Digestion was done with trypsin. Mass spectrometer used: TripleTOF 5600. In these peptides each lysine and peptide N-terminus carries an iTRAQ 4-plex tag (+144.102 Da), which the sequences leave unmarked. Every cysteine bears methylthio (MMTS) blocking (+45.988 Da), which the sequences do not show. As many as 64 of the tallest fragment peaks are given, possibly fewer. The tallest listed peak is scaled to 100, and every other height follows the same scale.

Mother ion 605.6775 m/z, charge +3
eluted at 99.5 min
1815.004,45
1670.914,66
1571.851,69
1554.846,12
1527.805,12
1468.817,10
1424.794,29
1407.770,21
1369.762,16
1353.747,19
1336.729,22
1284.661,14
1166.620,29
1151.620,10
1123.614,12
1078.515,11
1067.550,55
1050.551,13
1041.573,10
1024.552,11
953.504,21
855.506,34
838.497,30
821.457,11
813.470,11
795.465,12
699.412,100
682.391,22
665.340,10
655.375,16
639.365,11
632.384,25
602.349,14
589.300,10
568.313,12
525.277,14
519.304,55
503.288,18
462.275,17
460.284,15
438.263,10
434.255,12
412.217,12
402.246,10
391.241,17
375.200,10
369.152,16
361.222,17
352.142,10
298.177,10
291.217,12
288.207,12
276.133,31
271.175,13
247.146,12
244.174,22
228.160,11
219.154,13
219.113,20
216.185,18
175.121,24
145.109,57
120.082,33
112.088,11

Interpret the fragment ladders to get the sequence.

The neutral mass calculated from the precursor m/z 605.6775 and charge 3+ is 1814.011 Da.

Starting from water plus a proton (19.018), the y series reads from the C-terminus:
y1 175.121: +156.103 = R
y2 288.207: +113.086 = L/I
y3 402.246: +114.039 = N
y4 503.288: +101.042 = T
y5 602.349: +99.061 = V
y6 699.412: +97.063 = P
y7 855.506: +156.094 = R
y(n) 1353.747: +498.241 = a gap (residues unknown)
y(n) 1424.794: +71.047 = A
y(n) 1571.851: +147.057 = F
From the end of the y ladder to the whole peptide (MH+): 243.17 = V with the terminal +144.10

b series, N-terminal residue first, counted from a proton (1.007):
b1 244.174: +243.167 = V with the terminal +144.10
b2 391.241: +147.067 = F
b3 462.275: +71.034 = A
b4 519.304: +57.029 = G
b5 632.384: +113.080 = L/I

Given the precursor mass, the b ion at 632.384 and the y ion at 855.506 break bonds that are 328.14 apart: a gap (residues unknown)

So far the sequence reads VFAGL(328.14 Da)RPVTNLR, with masses in place of the unread parts. L is written for L/I.

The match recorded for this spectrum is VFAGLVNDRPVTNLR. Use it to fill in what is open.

- VND: calculated 328.138, observed 328.14
Its calculated mass is 1814.028 Da, and the precursor gives 1814.011.

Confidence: 0.99
Ion assignments: 120.082 imm F; 145.109 intact tag; 175.121 y1; 216.185 a1; 219.113 int. FA; 244.174 b1; 271.175 y2-NH3; 276.133 int. FAG; 288.207 y2; 391.241 b2; 402.246 y3; 412.217 int. PVTN; 462.275 b3; 503.288 y4; 519.304 b4; 602.349 y5; 632.384 b5; 682.391 y6-NH3; 699.412 y6; 838.497 y7-NH3; 855.506 y7; 953.504 y8-NH3; 1067.550 y9-NH3; 1166.620 y10-NH3; 1336.729 y12-NH3; 1353.747 y12; 1407.770 y13-NH3; 1424.794 y13; 1527.805 b13; 1554.846 y14-NH3; 1571.851 y14